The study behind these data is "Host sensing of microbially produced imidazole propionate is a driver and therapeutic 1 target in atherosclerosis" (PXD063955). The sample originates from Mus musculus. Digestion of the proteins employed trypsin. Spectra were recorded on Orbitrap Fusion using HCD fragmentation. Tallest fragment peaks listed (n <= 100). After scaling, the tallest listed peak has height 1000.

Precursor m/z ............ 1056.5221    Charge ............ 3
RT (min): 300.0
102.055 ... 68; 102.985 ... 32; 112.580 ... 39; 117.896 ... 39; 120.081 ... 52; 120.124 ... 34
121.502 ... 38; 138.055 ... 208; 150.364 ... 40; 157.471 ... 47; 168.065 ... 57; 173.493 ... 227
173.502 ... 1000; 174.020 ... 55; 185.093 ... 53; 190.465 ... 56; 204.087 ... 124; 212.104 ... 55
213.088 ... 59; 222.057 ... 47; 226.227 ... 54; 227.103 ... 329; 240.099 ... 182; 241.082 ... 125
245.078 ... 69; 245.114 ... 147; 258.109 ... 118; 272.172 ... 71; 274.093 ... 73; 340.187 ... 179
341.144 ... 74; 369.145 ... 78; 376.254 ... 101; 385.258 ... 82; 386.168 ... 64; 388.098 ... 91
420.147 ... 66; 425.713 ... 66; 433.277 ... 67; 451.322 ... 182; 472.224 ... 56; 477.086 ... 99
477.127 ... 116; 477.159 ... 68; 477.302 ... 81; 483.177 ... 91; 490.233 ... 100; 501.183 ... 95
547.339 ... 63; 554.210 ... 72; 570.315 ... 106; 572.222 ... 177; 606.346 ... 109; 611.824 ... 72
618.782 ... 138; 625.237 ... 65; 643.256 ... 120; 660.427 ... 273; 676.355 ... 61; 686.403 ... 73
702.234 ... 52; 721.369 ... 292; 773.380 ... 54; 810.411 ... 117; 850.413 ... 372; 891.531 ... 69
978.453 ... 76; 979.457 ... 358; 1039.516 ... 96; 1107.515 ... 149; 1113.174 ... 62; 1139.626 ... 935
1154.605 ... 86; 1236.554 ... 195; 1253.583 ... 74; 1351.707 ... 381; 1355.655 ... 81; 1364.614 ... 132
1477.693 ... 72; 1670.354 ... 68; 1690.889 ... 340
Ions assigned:
y10: 1139.63
y12: 1351.71
b5: 850.41
b6: 979.46
y15: 1690.89
b4: 721.37
b8: 1236.55
IPE internal: 340.19
b7: 1107.52
b9: 1364.61
b3: 606.35
y10²⁺: 570.32
b1: 376.25
y3: 385.26
b2: 477.30
y6: 686.40
b10: 1477.69
y2: 272.17
imm(E): 102.06
QEQ internal: 386.17
y12²⁺: 676.36
Putative IDs:
  [+304.2071]-ATEDEEQEQIPELPDPNLEMGILPR: 0.90
Theoretical neutral mass: 3166.5665 Da | Error: -6.9 ppm | Source protein: DNA polymerase alpha catalytic subunit (Pola1, P33609) | Location: 893-917 | Species: Mus musculus | Precursor neutral mass: 3166.544 Da